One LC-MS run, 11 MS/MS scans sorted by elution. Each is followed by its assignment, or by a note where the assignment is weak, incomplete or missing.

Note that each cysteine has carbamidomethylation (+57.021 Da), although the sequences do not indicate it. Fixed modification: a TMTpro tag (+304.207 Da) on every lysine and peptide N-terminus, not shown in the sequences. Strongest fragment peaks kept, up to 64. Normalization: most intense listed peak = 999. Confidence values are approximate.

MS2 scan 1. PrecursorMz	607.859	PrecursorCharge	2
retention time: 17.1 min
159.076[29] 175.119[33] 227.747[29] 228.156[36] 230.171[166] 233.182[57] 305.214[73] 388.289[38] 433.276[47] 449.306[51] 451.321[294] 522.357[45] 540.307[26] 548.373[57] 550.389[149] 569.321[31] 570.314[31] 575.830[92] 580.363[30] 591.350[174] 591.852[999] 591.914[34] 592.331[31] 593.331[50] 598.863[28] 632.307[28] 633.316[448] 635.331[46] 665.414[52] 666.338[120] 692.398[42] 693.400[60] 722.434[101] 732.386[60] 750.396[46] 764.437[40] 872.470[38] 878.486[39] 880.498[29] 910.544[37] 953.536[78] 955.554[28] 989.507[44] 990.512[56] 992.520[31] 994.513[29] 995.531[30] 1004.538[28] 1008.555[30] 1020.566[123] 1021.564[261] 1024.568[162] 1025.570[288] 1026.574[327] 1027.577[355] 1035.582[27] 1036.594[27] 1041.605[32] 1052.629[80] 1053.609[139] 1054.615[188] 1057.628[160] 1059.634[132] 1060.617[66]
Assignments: none
Call: unassigned
Precursor neutral mass: 1213.703 Da

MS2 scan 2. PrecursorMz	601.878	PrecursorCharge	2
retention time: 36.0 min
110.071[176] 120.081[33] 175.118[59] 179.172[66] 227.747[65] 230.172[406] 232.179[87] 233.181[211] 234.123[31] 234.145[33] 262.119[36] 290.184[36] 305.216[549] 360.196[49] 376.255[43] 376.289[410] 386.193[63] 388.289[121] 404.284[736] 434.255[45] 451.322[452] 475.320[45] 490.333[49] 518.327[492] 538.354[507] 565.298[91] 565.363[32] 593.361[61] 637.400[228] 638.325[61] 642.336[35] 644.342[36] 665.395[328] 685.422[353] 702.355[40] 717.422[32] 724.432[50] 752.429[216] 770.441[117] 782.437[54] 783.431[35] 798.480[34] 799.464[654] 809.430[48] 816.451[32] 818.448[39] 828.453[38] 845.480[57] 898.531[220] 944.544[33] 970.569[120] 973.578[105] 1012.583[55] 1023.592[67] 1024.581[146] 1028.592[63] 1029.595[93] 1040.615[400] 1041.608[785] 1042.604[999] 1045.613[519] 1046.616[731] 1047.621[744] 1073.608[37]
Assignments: none
Call: unidentified
Precursor neutral mass: 1201.741 Da

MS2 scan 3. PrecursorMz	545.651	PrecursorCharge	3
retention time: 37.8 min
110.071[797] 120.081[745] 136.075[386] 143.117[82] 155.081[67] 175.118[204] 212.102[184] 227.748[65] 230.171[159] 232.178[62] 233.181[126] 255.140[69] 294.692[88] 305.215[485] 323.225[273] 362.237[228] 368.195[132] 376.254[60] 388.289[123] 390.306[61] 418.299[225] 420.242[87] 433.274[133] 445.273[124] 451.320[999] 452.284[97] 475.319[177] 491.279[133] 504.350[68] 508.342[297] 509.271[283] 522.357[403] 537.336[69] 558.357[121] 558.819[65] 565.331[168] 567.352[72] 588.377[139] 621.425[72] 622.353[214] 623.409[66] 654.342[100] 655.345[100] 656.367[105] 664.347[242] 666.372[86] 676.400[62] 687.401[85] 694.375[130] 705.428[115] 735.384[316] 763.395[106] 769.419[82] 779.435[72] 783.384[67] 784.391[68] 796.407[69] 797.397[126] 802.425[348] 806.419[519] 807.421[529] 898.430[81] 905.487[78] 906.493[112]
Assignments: none
Call: no confident match
Precursor neutral mass: 1633.931 Da

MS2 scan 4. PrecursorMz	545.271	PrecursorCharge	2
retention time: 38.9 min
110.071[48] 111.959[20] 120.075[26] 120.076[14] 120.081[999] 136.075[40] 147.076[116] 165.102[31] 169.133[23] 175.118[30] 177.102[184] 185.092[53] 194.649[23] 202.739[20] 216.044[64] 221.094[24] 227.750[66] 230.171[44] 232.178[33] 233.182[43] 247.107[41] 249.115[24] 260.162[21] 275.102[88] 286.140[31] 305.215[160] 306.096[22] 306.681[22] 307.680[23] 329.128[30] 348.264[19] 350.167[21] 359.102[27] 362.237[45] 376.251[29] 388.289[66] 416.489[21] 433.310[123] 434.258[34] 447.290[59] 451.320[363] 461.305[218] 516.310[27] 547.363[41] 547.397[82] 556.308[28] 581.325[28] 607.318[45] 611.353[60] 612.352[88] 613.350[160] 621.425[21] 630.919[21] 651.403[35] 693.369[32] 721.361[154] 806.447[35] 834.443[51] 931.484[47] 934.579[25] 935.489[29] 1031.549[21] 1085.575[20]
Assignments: none
Call: no confident match
Precursor neutral mass: 1088.527 Da

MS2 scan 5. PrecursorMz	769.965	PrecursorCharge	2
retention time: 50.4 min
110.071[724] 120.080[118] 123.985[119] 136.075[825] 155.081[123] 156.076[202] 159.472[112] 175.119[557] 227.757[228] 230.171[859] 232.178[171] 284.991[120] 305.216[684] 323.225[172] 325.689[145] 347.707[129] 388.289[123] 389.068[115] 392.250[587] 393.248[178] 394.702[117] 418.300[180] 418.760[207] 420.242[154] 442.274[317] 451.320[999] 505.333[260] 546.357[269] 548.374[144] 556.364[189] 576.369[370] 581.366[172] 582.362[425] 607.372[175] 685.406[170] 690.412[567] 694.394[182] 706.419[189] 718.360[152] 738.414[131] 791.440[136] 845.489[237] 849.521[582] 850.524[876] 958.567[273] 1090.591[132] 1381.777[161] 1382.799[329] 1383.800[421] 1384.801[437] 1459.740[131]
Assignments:
* 451.320 = y1
* 305.216 = cleaved tag
* 392.250 = b1
* 849.521 = y5
* 690.412 = b4
* 582.362 = y2
* 576.369 = b3
* 505.333 = b2
* 548.374 = a3
Call: SLANPGLMK
Chance of being right: 0.85
Could also be: something else (prob. 0.15)
Formula: C56[13C]14H121N13[15N]4O18S
Calculated mass: 1537.9147 Da
Explained intensity: 30%
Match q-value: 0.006
Precursor neutral mass: 1537.915 Da

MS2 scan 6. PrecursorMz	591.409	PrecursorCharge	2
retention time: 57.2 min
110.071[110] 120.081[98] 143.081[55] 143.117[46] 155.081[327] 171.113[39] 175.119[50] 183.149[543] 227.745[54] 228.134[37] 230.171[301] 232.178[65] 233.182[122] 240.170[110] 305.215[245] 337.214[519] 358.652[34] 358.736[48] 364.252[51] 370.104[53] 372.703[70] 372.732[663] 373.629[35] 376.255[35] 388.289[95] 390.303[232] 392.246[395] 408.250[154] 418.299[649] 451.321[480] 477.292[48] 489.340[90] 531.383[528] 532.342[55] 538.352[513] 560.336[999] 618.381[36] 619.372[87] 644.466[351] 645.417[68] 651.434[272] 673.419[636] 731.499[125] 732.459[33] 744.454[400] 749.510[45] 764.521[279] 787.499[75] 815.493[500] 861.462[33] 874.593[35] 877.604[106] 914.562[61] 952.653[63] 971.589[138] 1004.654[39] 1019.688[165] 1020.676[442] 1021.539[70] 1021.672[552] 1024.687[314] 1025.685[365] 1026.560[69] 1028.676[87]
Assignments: none
Call: none found
Precursor neutral mass: 1180.803 Da

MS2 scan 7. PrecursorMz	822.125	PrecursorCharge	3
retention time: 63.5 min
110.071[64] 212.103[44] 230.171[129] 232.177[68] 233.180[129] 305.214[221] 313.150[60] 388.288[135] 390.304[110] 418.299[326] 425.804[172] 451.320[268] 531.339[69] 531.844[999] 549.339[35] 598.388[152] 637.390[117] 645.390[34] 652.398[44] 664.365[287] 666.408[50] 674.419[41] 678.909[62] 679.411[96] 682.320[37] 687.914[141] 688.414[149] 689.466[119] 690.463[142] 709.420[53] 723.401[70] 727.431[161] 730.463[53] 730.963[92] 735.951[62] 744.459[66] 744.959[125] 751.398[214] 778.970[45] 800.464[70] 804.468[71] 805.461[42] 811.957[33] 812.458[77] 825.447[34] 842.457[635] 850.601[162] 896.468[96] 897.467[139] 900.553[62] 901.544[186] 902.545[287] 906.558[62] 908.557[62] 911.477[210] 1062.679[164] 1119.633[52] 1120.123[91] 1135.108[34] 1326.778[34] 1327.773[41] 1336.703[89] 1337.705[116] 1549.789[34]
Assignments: none
Call: none found
Precursor neutral mass: 2463.353 Da

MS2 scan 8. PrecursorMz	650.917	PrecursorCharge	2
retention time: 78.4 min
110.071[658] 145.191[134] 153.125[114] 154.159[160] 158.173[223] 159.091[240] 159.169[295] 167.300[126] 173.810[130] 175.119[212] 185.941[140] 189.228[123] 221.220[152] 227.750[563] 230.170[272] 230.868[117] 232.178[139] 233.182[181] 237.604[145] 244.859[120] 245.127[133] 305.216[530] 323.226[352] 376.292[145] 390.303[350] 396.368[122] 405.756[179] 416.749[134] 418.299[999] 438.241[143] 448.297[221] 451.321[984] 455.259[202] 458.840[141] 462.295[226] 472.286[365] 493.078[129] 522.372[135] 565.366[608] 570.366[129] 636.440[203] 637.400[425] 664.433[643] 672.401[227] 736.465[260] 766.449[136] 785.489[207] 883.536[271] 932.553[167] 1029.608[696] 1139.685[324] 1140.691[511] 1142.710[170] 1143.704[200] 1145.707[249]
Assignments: none
Call: no confident match
Precursor neutral mass: 1299.819 Da

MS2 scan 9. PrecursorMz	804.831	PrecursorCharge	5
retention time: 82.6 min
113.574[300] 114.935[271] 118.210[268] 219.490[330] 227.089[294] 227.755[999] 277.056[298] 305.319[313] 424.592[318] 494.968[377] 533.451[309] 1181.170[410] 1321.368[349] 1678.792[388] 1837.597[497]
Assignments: none
Call: no confident match
Precursor neutral mass: 4019.119 Da

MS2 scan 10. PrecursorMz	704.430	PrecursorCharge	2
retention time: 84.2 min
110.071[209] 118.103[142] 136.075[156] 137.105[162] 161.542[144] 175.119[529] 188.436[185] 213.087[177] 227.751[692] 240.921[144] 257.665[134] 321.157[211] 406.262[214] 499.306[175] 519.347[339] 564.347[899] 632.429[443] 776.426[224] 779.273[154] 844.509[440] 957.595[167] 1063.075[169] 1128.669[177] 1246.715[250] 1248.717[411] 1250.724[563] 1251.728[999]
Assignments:
* 564.347 = y4
* 175.119 = y1
* 632.429 = b3
* 844.509 = b5
* 519.347 = b2
* 776.426 = y6
* 406.262 = b1
* 321.157 = y2-NH3
* 213.087 = int PD
* 957.595 = b6
* 136.075 = imm(Y)
Call: TLLPDILYR
Chance of being right: 0.90
Formula: C60[13C]7H111N13[15N]2O17
Calculated mass: 1406.8458 Da
Explained intensity: 45%
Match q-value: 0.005
Precursor neutral mass: 1406.845 Da

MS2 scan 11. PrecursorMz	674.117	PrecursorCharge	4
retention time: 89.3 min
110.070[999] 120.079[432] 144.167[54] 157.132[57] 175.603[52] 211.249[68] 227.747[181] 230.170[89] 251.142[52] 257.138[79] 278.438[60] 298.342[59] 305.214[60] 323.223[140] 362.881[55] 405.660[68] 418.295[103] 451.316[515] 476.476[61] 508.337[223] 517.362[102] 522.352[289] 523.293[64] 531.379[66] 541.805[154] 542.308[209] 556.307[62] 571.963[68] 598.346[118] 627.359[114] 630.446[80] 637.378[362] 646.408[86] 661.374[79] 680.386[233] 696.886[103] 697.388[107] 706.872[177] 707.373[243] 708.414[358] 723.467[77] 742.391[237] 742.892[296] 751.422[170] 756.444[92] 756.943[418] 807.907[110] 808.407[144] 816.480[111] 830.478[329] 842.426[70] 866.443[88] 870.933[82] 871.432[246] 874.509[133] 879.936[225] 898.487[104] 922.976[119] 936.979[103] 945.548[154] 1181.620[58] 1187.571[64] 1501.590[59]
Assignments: none
Call: unidentified
Precursor neutral mass: 2692.439 Da

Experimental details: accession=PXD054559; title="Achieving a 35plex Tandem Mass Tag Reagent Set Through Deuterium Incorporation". This sample is of Homo sapiens origin. Experimental condition: material: cells. The digesting enzyme was trypsin. Fragmentation | HCD.